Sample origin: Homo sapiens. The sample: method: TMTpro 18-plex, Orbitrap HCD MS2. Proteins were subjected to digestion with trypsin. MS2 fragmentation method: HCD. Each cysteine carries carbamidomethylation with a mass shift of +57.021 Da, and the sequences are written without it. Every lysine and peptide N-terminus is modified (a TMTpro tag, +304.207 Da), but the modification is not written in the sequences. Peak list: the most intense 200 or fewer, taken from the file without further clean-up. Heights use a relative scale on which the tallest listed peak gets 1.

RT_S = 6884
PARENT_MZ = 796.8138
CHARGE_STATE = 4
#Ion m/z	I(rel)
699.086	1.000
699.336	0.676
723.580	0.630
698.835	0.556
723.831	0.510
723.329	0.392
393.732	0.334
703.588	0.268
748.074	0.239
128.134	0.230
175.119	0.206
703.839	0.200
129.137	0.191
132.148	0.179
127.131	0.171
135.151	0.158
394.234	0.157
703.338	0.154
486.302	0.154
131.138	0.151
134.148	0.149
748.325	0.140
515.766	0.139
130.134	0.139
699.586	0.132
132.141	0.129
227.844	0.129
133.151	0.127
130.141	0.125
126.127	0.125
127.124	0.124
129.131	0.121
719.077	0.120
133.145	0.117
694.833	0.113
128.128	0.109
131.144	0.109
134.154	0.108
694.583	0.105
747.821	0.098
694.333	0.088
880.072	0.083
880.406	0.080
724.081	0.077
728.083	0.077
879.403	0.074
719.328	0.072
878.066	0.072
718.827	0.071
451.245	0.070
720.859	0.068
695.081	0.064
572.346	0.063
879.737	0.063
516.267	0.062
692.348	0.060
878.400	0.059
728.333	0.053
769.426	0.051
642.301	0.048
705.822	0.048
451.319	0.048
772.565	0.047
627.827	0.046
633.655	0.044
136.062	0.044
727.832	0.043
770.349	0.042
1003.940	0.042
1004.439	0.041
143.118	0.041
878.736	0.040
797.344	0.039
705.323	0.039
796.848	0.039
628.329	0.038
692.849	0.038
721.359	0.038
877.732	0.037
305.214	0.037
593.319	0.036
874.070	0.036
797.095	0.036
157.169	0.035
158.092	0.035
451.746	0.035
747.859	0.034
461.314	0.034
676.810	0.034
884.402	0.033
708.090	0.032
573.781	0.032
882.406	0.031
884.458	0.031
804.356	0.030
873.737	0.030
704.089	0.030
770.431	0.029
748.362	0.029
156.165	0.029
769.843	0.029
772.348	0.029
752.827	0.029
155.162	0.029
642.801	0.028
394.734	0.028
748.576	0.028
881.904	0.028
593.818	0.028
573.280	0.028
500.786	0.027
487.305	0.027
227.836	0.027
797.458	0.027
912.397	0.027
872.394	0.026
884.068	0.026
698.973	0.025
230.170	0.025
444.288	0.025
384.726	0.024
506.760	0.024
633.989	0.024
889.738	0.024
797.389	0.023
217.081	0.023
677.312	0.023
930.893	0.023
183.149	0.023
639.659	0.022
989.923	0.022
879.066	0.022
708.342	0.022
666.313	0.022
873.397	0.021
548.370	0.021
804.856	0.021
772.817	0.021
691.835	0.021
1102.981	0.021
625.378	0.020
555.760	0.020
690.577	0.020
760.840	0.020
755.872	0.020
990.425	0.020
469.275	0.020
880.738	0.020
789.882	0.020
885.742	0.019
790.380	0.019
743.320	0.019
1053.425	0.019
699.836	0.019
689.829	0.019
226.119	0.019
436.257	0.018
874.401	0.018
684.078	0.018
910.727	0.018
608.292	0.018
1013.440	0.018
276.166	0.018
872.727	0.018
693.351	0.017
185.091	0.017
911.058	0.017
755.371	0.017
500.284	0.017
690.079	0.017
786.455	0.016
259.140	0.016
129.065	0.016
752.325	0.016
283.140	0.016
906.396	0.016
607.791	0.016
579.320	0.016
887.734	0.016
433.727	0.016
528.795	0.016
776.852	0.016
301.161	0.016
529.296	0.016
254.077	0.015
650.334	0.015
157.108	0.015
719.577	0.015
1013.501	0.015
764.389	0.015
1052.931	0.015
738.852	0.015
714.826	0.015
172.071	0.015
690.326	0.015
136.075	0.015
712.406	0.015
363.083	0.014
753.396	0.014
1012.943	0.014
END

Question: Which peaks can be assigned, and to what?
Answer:
  175.119 y_1
  276.166 y_2
  486.302 y_4
  786.455 y_7
  393.732 y_7^2
  451.245 y_8^2
  515.766 y_9^2
  573.280 y_10^2
  461.314 b_1
  436.257 b_5^2
  500.284 b_6^2
  528.795 b_7^2
  593.319 b_8^2
  676.810 b_9^2
  769.843 b_11^2
  157.108 y_1-18
  158.092 y_1-17
  259.140 y_2-17
  469.275 y_4-17
  625.378 y_5-17
  712.406 y_6-17
  769.426 y_7-17
  384.726 y_7-18^2
  884.458 y_8-17
  1013.501 y_9-17
  506.760 y_9-18^2
  607.791 y_11-98^2
  572.346 b_2-17
  627.827 b_9-98^2
  692.348 b_10-98^2
  720.859 b_11-98^2
  760.840 b_11-18^2
  804.356 b_12-98^2
  305.214 tag ion
  126.127 reporter ion
  127.124 reporter ion
  127.131 reporter ion
  128.128 reporter ion
  128.134 reporter ion
  129.131 reporter ion
  129.137 reporter ion
  130.134 reporter ion
  130.141 reporter ion
  131.138 reporter ion
  131.144 reporter ion
  132.141 reporter ion
  132.148 reporter ion
  133.145 reporter ion
  133.151 reporter ion
  134.148 reporter ion
  134.154 reporter ion
  135.151 reporter ion
  394.234 y_7^2 13C
  394.734 y_7^2 13C2
  451.746 y_8^2 13C
  487.305 y_4 13C
  516.267 y_9^2 13C
  529.296 b_7^2 13C
  573.781 y_10^2 13C
  593.818 b_8^2 13C
  608.292 y_11-98^2 13C
  628.329 b_9-98^2 13C
  677.312 b_9^2 13C
  692.849 b_10-98^2 13C
  693.351 b_10-98^2 13C2
  721.359 b_11-98^2 13C
  770.349 b_11^2 13C
  770.431 y_7-17 13C
  804.856 b_12-98^2 13C

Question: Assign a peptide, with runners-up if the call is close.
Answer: RQPQGQGES(+79.97)EGS(+79.97)S(+79.97)S(+79.97)DEDGSRPLTR
Reliability: 95%

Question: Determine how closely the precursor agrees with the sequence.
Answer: The m/z should be 796.8140 in theory, so the error is -0.3 ppm.